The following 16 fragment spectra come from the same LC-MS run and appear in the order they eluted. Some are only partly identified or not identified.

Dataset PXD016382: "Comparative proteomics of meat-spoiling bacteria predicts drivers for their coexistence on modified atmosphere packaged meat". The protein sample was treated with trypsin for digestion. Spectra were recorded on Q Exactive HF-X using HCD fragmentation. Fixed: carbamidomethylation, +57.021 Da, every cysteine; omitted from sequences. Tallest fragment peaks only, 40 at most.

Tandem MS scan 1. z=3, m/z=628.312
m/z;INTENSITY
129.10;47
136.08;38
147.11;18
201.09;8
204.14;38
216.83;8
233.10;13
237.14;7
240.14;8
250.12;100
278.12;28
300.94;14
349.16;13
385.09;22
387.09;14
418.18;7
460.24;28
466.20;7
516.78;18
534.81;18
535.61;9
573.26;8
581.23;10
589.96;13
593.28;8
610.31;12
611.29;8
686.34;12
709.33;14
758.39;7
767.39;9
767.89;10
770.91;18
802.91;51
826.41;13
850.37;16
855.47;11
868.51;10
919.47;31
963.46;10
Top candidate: NYAEEKDIPLKDM(ox)DGK at M+1
Estimated confidence: very high
Protein match: ROK family protein (RAK27_01630, A0AAW9JLD6) | Organism: Carnobacterium maltaromaticum | Precursor neutral mass: 1881.914 Da (M+1 peak)
Peaks accounted for: 250.12: a2, 802.91: y14²⁺, 129.10: y1-H2O, 136.08: immonium Y, 204.14: y2, 919.47: y8, 278.12: b2, 460.24: y8²⁺, 516.78: y9²⁺, 147.11: y1, 770.91: y14-CH4SO²⁺, 850.37: b7, 709.33: y6, 349.16: b3, 589.96: y15³⁺, 855.47: y8-CH4SO, 581.23: y5, 767.89: y13²⁺+i, 963.46: b8, 767.39: y13²⁺, 535.61: y14³⁺, 201.09: internal AE, 466.20: y4, 758.39: y13-H2O²⁺

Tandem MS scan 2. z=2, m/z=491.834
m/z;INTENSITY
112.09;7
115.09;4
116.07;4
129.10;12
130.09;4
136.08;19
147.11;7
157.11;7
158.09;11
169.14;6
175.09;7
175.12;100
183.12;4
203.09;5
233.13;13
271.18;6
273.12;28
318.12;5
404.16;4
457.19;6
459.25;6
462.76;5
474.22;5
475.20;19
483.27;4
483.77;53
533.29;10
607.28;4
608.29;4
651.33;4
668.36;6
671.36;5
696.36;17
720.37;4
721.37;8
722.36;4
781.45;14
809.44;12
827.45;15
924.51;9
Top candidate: not identified
Precursor neutral mass: 981.653 Da

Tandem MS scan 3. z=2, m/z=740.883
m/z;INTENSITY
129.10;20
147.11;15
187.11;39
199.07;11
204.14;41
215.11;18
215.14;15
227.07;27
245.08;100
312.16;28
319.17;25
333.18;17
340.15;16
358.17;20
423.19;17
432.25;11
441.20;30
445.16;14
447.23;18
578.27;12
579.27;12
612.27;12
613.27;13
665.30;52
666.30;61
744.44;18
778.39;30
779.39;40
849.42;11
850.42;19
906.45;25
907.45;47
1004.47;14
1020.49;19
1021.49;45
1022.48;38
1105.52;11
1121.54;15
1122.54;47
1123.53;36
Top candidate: DVDDYKAQIIDGK at M+1
Estimated confidence: very high
Protein match: BMP family protein (RAK27_06530, A0AAW9JUP6) | Organism: Carnobacterium maltaromaticum | Precursor neutral mass: 1479.751 Da (M+1 peak)
Peaks accounted for: 204.14: y2, 187.11: a2, 319.17: y3, 129.10: y1-H2O, 215.11: b2, 744.44: y7, 147.11: y1, 445.16: b4, 432.25: y4

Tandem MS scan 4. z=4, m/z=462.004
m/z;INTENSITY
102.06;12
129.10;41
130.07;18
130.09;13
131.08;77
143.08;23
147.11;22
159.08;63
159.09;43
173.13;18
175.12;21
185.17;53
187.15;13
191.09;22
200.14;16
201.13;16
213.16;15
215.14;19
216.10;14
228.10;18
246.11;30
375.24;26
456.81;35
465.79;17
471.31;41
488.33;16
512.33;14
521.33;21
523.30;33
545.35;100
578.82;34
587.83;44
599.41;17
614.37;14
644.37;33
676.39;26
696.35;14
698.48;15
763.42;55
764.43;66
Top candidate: NTTGDQWETLVKPAKR at M+1
Estimated confidence: very high
Protein match: S-adenosylmethionine:tRNA ribosyltransferase-isomerase (queA, A0AAW9K4V4) | Organism: Carnobacterium maltaromaticum | Precursor neutral mass: 1843.987 Da (M+1 peak)
Peaks accounted for: 764.43: y13²⁺, 159.09: immonium W, 471.31: y4, 456.81: y8²⁺, 175.12: y1, 521.33: y9²⁺, 599.41: y5, 698.48: y6, 614.37: y10²⁺, 216.10: b2, 512.33: y9-H2O²⁺, 102.06: immonium E

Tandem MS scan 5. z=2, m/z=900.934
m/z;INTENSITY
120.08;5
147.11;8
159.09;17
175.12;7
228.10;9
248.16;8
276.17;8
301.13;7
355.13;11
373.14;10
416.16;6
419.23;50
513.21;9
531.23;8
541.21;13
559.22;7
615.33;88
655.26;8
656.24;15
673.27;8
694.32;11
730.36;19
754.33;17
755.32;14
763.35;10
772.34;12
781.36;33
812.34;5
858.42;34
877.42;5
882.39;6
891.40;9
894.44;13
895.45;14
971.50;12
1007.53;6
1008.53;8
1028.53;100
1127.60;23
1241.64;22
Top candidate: EGADWNVGIQDPNQTR at M+1
Estimated confidence: very high
Protein match: FAD:protein FMN transferase (RAK27_12655, A0AAW9K188) | Organism: Carnobacterium maltaromaticum | Precursor neutral mass: 1799.853 Da (M+1 peak)
Peaks accounted for: 1028.53: y9, 615.33: y5, 858.42: y7, 1127.60: y10, 1241.64: y11, 730.36: y6, 159.09: immonium W, 754.33: b7-H2O, 656.24: b6-NH3, 755.32: b7-NH3, 541.21: b5-H2O, 772.34: b7, 971.50: y8, 355.13: b4-H2O, 373.14: b4, 673.27: b6, 276.17: y2, 531.23: a5, 655.26: b6-H2O, 301.13: internal WN, 559.22: b5, 175.12: y1, 416.16: internal DWN, 812.34: b8-NH3

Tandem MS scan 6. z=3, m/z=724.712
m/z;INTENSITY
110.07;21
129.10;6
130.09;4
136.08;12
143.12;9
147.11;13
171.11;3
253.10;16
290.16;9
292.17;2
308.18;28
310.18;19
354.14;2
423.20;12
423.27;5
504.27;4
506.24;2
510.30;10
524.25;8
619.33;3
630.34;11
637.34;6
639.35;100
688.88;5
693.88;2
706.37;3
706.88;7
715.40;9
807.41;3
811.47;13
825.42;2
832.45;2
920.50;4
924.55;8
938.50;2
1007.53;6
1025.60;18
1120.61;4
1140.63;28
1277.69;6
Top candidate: AQLKETFYTQETDQVLEK at M+1
Estimated confidence: low
Precursor neutral mass: 2171.114 Da (M+1 peak)
Peaks accounted for: 147.11: y1, 136.08: immonium Y, 423.27: b4-H2O, 130.09: y1-NH3, 832.45: y7

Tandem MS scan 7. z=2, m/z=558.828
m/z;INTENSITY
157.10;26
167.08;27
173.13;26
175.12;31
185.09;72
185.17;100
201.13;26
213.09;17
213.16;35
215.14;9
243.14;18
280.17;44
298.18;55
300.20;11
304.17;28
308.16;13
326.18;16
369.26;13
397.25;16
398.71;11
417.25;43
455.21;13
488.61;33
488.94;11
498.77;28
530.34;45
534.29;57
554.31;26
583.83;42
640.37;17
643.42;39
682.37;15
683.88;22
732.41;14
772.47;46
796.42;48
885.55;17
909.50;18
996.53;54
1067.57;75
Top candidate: ETIELLIER at M+1
Estimated confidence: very high
Protein match: Isopentenyl-diphosphate delta-isomerase (fni, A0AAW9JZC8) | Organism: Carnobacterium maltaromaticum | Precursor neutral mass: 1115.641 Da (M+1 peak)
Peaks accounted for: 772.47: y6, 530.34: y4, 417.25: y3, 643.42: y5, 175.12: y1, 304.17: y2, 213.09: b2-H2O, 885.55: y7, 326.18: b3-H2O

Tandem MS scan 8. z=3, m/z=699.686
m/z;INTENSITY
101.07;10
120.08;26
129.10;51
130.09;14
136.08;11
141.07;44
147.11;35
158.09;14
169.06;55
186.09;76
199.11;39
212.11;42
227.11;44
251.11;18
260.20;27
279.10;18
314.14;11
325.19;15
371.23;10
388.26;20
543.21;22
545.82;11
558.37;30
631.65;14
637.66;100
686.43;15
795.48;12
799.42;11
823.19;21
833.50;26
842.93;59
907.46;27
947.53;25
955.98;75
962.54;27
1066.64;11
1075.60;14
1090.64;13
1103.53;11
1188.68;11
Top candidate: ANPESNDMFKEFQGIQIK at M+1
Estimated confidence: very high
Protein match: UPF0342 protein RAK27_15575 (RAK27_15575, A0AAW9JTA1) | Organism: Carnobacterium maltaromaticum | Precursor neutral mass: 2096.036 Da (M+1 peak)
Peaks accounted for: 637.66: y16³⁺, 186.09: b2, 955.98: y16²⁺, 842.93: y14²⁺, 169.06: b2-NH3, 129.10: y1-H2O, 227.11: internal PE, 212.11: internal NP, 199.11: internal PE-CO, 147.11: y1, 558.37: y5, 260.20: y2, 907.46: y15²⁺, 962.54: y8, 120.08: immonium F, 833.50: y7, 543.21: internal PESND, 388.26: y3, 686.43: y6, 158.09: a2, 130.09: y1-NH3, 1090.64: y9, 799.42: y13²⁺, 545.82: y9²⁺, 314.14: internal PES, 101.07: immonium Q, 371.23: y3-NH3

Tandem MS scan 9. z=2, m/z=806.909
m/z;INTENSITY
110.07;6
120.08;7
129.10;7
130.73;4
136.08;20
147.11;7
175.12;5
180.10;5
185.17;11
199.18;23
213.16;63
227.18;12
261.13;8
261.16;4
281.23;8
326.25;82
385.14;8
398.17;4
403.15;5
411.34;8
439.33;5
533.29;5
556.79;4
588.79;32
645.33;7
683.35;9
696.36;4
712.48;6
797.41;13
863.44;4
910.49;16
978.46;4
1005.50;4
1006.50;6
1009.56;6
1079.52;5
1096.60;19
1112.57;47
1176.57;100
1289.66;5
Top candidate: QYNKTIDSSNDLSK
Estimated confidence: very low
Close rivals: NDEHSVVLYFFNK at M+1 (very low)
Precursor neutral mass: 1611.803 Da
Peaks accounted for (first sequence): 136.08: immonium Y, 645.33: y6-H2O, 147.11: y1, 129.10: y1-H2O, 1079.52: y10, 978.46: y9, 863.44: b7

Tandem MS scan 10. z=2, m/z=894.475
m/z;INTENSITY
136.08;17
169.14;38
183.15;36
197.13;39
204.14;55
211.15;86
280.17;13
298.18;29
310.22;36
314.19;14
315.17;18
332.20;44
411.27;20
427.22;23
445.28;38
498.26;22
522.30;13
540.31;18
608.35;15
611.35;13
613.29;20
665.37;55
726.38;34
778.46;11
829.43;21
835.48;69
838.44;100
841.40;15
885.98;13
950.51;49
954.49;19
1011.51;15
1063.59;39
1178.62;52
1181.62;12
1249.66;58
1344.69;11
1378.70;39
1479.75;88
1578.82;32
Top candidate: no reliable match
Precursor neutral mass: 1786.935 Da

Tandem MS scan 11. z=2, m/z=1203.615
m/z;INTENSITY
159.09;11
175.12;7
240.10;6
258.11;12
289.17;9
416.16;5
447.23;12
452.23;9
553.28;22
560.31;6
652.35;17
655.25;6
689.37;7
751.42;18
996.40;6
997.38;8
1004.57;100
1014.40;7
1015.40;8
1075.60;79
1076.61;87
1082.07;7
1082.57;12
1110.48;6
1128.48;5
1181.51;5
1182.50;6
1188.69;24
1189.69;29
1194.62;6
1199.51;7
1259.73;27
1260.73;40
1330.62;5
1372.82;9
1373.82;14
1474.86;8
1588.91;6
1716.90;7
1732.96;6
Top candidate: EQWNDGSN(deam)TLAIAPGVVVTYNR at M+1
Estimated confidence: moderate
Close rivals: EQWNDGSNTLAIAPGVVVTYNR at M+2 (very low)
Protein match: Arginine deiminase (arcA, A0AAW9JM70) | Organism: Carnobacterium maltaromaticum | Precursor neutral mass: 2405.215 Da (M+1 peak)
Peaks accounted for (first sequence): 1004.57: y9, 1076.61: y10+i, 1075.60: y10, 1260.73: y12+i, 1189.69: y11+i, 1259.73: y12, 1188.69: y11, 553.28: y4, 751.42: y6, 652.35: y5, 1373.82: y13+i, 258.11: b2, 159.09: immonium W, 452.23: y3, 1372.82: y13, 289.17: y2, 1199.51: b11-H2O, 175.12: y1, 1732.96: y17, 240.10: b2-H2O, 655.25: b5-H2O, 1128.48: b10-H2O, 416.16: internal WND

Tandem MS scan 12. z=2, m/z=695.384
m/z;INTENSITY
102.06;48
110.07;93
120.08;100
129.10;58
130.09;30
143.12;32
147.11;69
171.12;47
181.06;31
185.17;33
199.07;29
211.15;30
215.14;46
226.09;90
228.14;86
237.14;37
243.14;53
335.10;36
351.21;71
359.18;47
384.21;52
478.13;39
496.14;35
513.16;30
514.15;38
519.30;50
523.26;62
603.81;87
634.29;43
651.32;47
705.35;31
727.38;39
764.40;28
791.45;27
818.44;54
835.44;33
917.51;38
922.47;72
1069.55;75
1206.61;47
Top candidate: LNMLVLADDSGLK at M+1
Estimated confidence: very high
Protein match: Multifunctional fusion protein (rph, A0AAW9JSX9) | Organism: Carnobacterium maltaromaticum | Precursor neutral mass: 1388.753 Da (M+1 peak)
Peaks accounted for: 228.14: b2, 147.11: y1, 129.10: y1-H2O, 818.44: y8, 359.18: b3, 917.51: y9, 705.35: y7, 130.09: y1-NH3

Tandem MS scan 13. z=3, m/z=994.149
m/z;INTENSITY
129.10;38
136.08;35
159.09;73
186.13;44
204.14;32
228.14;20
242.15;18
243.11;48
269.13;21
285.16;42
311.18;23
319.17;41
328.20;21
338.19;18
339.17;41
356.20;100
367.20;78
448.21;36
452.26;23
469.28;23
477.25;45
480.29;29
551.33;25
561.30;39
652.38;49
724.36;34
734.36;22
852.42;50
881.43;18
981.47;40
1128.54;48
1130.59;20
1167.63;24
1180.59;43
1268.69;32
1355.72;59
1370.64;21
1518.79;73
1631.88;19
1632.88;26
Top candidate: SIFRDDFLWGGATAANQFEGAYLEDGK at M+2
Estimated confidence: high
Protein match: Glycoside hydrolase family 1 protein (RAK27_07755, A0AAW9JTG2) | Organism: Carnobacterium maltaromaticum | Precursor neutral mass: 2979.425 Da (M+2 peak)
Peaks accounted for: 159.09: immonium W, 852.42: y8, 1128.54: y10, 186.13: y2-H2O, 1180.59: b9, 319.17: y3, 981.47: y9, 561.30: y5, 129.10: y1-H2O, 448.21: y4, 136.08: immonium Y, 724.36: y6, 204.14: y2, 734.36: b6, 1370.64: y12, 881.43: b7

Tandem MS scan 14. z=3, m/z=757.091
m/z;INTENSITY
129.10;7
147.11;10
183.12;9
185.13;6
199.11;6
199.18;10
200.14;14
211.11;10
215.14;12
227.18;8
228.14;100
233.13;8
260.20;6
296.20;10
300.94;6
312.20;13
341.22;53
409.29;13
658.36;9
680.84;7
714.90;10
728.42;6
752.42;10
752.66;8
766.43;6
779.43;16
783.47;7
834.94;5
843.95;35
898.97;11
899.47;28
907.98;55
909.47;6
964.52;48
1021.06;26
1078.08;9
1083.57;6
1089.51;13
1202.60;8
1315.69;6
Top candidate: LNLLQEELSELREQANQLK at M+1
Estimated confidence: very high
Protein match: Chaperone protein ClpB (clpB, A0AAW9JUB3) | Organism: Carnobacterium maltaromaticum | Precursor neutral mass: 2268.251 Da (M+1 peak)
Peaks accounted for: 228.14: b2, 907.98: y15²⁺, 341.22: b3, 964.52: y16²⁺, 843.95: y14²⁺, 899.47: y15-NH3²⁺, 1021.06: y17²⁺, 779.43: y13²⁺, 200.14: a2, 898.97: y15-H2O²⁺, 211.11: b2-NH3, 714.90: y12²⁺, 199.18: internal LL-CO, 147.11: y1, 658.36: y11²⁺, 1078.08: y18²⁺, 227.18: internal LL, 129.10: y1-H2O, 260.20: y2, 834.94: y14-H2O²⁺

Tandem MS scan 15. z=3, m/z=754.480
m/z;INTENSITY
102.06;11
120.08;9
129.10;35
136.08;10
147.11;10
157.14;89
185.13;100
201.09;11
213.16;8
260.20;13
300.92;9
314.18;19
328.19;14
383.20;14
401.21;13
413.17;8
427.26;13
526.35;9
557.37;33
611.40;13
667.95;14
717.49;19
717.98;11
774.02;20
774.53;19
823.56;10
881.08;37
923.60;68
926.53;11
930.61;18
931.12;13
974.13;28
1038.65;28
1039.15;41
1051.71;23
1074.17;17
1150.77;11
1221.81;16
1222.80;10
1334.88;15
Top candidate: LAESVDVLVLAVKPGVIPTVLK at M+1
Estimated confidence: very high
Protein match: Pyrroline-5-carboxylate reductase (proC, A0AAW9K0K0) | Organism: Carnobacterium maltaromaticum | Precursor neutral mass: 2260.418 Da (M+1 peak)
Peaks accounted for: 185.13: b2, 157.14: a2, 923.60: y9, 1039.15: y20²⁺+i, 881.08: y17²⁺, 129.10: y1-H2O, 557.37: y5, 974.13: y19²⁺, 1038.65: y20²⁺, 1051.71: y10, 774.02: y15²⁺, 314.18: b3, 717.49: y14²⁺, 930.61: y18²⁺, 1074.17: y21²⁺, 1221.81: y12, 1334.88: y13, 667.95: y13²⁺, 328.19: internal DVL, 383.20: b4-H2O, 260.20: y2, 427.26: internal VDVL, 401.21: b4, 611.40: y12²⁺, 1150.77: y11, 201.09: internal AE, 102.06: immonium E, 926.53: b9, 823.56: y16²⁺, 147.11: y1, 526.35: y10²⁺, 213.16: internal VL

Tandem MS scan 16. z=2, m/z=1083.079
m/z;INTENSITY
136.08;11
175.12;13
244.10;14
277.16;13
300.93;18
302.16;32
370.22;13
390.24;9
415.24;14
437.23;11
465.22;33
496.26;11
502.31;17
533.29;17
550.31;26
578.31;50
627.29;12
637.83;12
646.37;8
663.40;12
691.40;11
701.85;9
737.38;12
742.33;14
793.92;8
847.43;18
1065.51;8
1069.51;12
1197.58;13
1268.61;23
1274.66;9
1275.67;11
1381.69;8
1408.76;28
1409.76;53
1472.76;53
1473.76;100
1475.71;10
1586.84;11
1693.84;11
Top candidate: GMLYLIPTPIGNLEDM(ox)TIR at M+2
Estimated confidence: low
Close rivals: GMLYLIPTPIGN(deam)LEDM(ox)TIR at M+1 (very low)
Protein match: Ribosomal RNA small subunit methyltransferase I (rsmI, A0AAW9JRN8) | Organism: Carnobacterium maltaromaticum | Precursor neutral mass: 2164.143 Da (M+2 peak)
Peaks accounted for (first sequence): 1473.76: y13+i, 1409.76: y13-CH4SO+i, 1472.76: y13, 578.31: b5, 465.22: b4, 302.16: b3, 1408.76: y13-CH4SO, 550.31: a5, 175.12: y1, 663.40: a6, 637.83: y11²⁺, 437.23: a4, 691.40: b6, 1275.67: y11+i, 136.08: immonium Y, 1274.66: y11, 390.24: internal LYL